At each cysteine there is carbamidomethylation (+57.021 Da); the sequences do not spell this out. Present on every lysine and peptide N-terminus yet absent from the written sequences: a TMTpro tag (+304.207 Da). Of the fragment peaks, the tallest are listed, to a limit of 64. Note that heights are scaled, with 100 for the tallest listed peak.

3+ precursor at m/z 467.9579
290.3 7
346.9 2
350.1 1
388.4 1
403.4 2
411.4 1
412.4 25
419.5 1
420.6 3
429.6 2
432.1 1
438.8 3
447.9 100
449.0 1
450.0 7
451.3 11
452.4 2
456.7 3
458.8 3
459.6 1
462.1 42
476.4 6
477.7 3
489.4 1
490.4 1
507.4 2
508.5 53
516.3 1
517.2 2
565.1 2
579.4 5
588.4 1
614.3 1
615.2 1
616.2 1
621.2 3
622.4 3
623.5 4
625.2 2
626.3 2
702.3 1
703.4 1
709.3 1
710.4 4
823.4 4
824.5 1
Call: IYELAGK [90%]; EYLIAGK [5%]
The evidence is split between these peptides.
Elemental formula: C53[13C]14H110N10[15N]4O17 | Precursor mass error: -0.4 ppm | Explained intensity: 81% | Cleavages seen: 4 of 6 | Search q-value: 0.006 | Protein match: Chromodomain-helicase-DNA-binding protein 1-like (CHD1L, Q86WJ1) | Residues: 765-771 | Species: Homo sapiens | Residues the ladder does not order: I1-E3
Assignments (first sequence):
447.9,b5++
508.5,y2
462.1,parent-H2O+++
412.4,b4++
451.3,y1
290.3,y3++
476.4,b6++
579.4,y3
823.4,b4
710.4,b3
438.8,b5-H2O++
346.9,y4++
452.4,y1 isotope
824.5,b4 isotope

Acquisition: Taxon: Homo sapiens. Recorded for this sample: material: cultured cells; health: pancreatic ductal adenocarcinoma (KRAS mutant); extract: total peptides (global proteome); multiplexed conditions: SCH772984 1 uM vs vehicle (DMSO), 1 h and 24 h; fraction: 15. The enzyme used for digestion was trypsin. Fragmentation: CID; instrument: Orbitrap Fusion Lumos. The fragment scans are low resolution (about ±0.5 m/z).